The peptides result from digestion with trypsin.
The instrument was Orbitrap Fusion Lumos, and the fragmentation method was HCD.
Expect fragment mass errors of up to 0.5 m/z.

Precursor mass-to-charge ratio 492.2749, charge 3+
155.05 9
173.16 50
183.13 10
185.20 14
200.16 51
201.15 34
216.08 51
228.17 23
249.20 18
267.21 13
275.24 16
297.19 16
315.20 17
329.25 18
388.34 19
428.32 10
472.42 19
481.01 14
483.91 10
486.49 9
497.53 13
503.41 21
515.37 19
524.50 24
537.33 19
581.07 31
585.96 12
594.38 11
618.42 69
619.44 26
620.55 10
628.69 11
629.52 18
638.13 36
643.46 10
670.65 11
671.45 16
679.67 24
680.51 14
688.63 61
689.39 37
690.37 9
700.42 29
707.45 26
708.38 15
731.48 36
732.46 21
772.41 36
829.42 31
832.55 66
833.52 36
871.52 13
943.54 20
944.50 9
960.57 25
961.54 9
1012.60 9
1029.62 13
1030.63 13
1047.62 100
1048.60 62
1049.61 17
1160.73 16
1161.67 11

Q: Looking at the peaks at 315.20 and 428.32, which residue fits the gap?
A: Gap of 113.12 observed, consistent with residue mass 113.08 for leucine or isoleucine (L/I).

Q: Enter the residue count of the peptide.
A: Residue count: 13.

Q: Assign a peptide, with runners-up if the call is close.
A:
1. VTNLSQTIDDLKK, 0.99

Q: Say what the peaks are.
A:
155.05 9 ?
173.16 50 a2
183.13 10 b2-H2O
185.20 14 ?
200.16 51 ?
201.15 34 ?
216.08 51 ?
228.17 23 ?
249.20 18 ?
267.21 13 ?
275.24 16 y2
297.19 16 b3-H2O
315.20 17 b3
329.25 18 ?
388.34 19 y3
428.32 10 b4
472.42 19 ?
481.01 14 y8²⁺
483.91 10 ?
486.49 9 ?
497.53 13 ?
503.41 21 y4
515.37 19 b5
524.50 24 y9²⁺
537.33 19 ?
581.07 31 y10²⁺
585.96 12 ?
594.38 11 ?
618.42 69 y5
619.44 26 y5 M+1
620.55 10 ?
628.69 11 ?
629.52 18 ?
638.13 36 y11²⁺
643.46 10 b6
670.65 11 ?
671.45 16 ?
679.67 24 ?
680.51 14 ?
688.63 61 y12²⁺
689.39 37 ?
690.37 9 ?
700.42 29 ?
707.45 26 ?
708.38 15 ?
731.48 36 y6
732.46 21 y6 M+1
772.41 36 ?
829.42 31 ?
832.55 66 y7
833.52 36 y7 M+1
871.52 13 ?
943.54 20 y8-NH3
944.50 9 y8-NH3 M+1
960.57 25 y8
961.54 9 y8 M+1
1012.60 9 ?
1029.62 13 y9-H2O
1030.63 13 ?
1047.62 100 y9
1048.60 62 y9 M+1
1049.61 17 ?
1160.73 16 y10
1161.67 11 y10 M+1

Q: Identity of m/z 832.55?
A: The peak at m/z 832.55 comes from y7, that is, the last 7 residues (TIDDLKK), charge 1+.

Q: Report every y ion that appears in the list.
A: y2, y3, y4, y5, y6, y7, y8, y9, y10, y11 and y12.